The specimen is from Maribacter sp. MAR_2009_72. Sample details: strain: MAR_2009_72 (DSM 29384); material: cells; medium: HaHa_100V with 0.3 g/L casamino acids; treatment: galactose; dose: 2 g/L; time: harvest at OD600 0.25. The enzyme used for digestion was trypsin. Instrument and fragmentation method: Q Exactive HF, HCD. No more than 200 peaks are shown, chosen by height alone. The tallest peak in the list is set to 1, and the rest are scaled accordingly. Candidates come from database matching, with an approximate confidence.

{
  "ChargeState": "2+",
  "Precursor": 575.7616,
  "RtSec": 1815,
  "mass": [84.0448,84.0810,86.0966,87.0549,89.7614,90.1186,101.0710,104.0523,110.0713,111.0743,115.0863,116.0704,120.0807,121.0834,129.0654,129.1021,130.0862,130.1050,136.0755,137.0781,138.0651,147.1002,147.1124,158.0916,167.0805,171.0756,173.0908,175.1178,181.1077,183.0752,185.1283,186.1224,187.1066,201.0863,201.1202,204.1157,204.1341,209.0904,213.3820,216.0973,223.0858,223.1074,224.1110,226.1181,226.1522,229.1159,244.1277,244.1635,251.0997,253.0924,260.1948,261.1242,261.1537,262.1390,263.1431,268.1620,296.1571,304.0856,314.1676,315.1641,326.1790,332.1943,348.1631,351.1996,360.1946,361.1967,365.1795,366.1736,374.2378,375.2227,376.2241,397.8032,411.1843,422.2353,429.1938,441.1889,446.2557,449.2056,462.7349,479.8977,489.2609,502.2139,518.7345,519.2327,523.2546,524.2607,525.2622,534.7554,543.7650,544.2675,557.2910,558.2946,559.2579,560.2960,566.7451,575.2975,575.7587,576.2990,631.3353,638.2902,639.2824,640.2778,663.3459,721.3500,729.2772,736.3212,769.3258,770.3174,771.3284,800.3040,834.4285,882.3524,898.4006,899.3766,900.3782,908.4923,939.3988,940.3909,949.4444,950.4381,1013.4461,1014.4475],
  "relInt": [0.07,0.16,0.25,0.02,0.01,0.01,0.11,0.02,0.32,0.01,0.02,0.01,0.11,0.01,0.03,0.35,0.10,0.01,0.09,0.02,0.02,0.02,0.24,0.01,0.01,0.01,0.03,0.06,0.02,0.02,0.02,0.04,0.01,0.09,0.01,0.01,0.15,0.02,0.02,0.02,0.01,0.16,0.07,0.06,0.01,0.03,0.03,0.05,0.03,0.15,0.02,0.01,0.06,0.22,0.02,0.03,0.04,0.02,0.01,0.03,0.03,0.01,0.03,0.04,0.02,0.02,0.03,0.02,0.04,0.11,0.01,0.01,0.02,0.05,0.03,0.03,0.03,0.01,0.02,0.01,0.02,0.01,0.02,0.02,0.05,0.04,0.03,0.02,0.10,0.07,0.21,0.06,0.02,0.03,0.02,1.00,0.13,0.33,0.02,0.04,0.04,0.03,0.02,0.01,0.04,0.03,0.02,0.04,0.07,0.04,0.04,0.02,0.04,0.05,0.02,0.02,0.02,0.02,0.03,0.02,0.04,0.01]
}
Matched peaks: 147.1124 -> y1 +K, 204.1341 -> y2 +G, 351.1996 -> y3 +F, 422.2353 -> y4 +A, 1013.4461 -> y9, 253.0924 -> b2 +HD, 366.1736 -> b3 +L, 729.2772 -> b6 +M[+15.9949]TD, 800.3040 -> b7 +A, 129.1021 -> y1-H2O, 130.0862 -> y1-NH3, 186.1224 -> y2-H2O, 187.1066 -> y2-NH3, 721.3500 -> y7-CH4SO, 834.4285 -> y8-CH4SO, 348.1631 -> b3-H2O, 736.3212 -> b7-CH4SO, 566.7451 -> precursor-H2O++, 575.7587 -> precursor++, 84.0810 -> imm K-NH3, 86.0966 -> imm L/I, 104.0523 -> imm M, 110.0713 -> imm H, 120.0807 -> imm F, 111.0743 -> imm H iso1, 121.0834 -> imm F iso1, 130.1050 -> y1-H2O iso1, 1014.4475 -> y9 iso1
Suggested sequence: HDLM[+15.9949]TDAFGK (confidence 0.99)
PTMs: oxidation on M4; Calculated monoisotopic mass: 1149.5125 Da; Matched intensity: 34%; Bonds covered: 7 of 9; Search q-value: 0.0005; Neutral mass: 1149.509 Da; Order taken from the database: M4-D6